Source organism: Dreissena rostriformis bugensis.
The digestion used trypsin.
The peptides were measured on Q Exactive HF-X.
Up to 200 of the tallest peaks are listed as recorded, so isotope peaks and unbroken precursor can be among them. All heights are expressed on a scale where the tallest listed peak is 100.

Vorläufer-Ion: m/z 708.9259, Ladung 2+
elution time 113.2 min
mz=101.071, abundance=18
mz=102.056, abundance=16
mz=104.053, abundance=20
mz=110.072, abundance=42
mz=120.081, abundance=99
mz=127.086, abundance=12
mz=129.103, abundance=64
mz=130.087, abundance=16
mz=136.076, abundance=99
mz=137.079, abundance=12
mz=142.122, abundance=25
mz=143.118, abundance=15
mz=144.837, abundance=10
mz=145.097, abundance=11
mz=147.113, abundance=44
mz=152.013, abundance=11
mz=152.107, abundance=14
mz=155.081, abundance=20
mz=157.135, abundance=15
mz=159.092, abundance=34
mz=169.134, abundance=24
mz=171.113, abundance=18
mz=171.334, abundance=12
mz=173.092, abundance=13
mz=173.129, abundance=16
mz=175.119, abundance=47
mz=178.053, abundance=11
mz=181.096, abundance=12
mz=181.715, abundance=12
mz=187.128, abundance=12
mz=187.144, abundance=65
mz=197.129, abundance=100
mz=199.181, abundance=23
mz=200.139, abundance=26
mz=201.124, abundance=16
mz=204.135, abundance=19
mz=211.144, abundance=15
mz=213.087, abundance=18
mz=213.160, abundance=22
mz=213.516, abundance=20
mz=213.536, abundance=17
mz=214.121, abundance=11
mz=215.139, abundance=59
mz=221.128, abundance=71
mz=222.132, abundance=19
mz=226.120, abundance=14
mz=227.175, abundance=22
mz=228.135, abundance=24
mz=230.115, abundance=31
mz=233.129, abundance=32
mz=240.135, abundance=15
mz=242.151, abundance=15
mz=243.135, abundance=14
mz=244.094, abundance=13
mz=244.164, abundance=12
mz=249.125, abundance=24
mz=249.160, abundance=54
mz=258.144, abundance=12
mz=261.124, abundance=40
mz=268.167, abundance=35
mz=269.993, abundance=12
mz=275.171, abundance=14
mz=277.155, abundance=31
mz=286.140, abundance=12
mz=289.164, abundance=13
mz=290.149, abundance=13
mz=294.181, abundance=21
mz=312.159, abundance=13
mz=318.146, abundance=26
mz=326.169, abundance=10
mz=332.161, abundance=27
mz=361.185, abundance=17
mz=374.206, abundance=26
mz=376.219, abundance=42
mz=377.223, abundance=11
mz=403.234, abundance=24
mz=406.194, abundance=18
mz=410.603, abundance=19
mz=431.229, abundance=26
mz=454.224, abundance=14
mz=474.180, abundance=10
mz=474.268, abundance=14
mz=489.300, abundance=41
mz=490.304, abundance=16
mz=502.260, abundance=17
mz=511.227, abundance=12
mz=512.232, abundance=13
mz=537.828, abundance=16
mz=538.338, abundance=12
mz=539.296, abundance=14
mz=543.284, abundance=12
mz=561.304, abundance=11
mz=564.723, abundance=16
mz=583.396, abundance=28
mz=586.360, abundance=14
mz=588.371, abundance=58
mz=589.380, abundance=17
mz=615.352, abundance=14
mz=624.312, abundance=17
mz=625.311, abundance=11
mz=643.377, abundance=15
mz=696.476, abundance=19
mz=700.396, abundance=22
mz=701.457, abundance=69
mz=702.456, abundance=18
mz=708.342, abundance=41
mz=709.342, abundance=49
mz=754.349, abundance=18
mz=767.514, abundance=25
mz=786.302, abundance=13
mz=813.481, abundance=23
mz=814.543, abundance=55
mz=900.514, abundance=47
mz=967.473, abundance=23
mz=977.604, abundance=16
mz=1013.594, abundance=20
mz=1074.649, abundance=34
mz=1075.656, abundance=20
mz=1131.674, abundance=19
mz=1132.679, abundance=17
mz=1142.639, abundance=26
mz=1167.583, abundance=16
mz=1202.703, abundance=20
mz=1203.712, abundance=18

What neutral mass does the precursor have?
Computed: 1415.837 Da. Method: (m/z − 1.00728) × 2.

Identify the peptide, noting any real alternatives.
LTAGPYLIVITQK
ID confidence: 99%

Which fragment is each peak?
b2-H2O (197.13), immonium Y (136.08), y6 (701.46), a2 (187.14), y1-H2O (129.10), b2 (215.14), y5 (588.37), y7 (814.54), y1 (147.11), y3 (376.22), y4 (489.30), b3-H2O (268.17), y9 (1074.65), int TAG (230.12), int PYL (374.21), int GPY (318.15), int GPYL (431.23), y11 (1202.70), y9 iso1 (1075.66), y10 (1131.67), immonium Q (101.07), y11 iso1 (1203.71), y6 iso1 (702.46), y5 iso1 (589.38), y10 iso1 (1132.68), y8 (977.60), y1-NH3 (130.09), y4 iso1 (490.30), y9++ (537.83), y12-H2O++ (643.38), y2 (275.17), int PYLIV (586.36), int AGP (226.12), immonium Y iso1 (137.08), y2-NH3 (258.14), y3 iso1 (377.22)